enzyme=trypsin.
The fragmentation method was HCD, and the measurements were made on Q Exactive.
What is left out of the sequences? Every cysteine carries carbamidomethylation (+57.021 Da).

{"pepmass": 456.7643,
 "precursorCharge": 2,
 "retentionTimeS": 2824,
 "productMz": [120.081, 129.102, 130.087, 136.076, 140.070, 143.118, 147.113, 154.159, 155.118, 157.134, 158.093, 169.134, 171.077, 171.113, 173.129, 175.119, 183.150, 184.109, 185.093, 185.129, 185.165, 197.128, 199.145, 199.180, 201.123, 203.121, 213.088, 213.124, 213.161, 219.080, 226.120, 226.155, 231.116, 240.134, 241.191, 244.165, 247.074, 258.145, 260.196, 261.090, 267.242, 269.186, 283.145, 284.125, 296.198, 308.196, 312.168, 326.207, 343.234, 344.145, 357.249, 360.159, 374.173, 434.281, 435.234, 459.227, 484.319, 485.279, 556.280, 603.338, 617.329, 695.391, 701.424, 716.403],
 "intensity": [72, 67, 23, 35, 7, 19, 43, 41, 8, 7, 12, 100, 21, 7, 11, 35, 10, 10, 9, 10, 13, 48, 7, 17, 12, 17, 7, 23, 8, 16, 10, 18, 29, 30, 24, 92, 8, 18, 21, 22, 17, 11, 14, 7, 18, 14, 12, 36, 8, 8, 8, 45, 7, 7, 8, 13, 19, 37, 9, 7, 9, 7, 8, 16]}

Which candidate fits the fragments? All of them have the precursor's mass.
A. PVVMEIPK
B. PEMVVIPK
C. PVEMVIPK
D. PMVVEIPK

Option A. Count the b and y ions that match: 8 for A, 4 for B, 6 for C and 4 for D.

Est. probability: 95%
Identified fragments: 129.102 (y_1-H2O), 130.087 (y_1-NH3), 147.113 (y_1), 169.134 (a_2), 197.128 (b_2), 226.155 (y_2-H2O), 244.165 (y_2), 296.198 (b_3), 357.249 (y_3), 360.159 (int(VME)), 374.173 (int(MEI)), 459.227 (int(VVME)), 556.280 (b_5), 617.329 (y_5), 716.403 (y_6)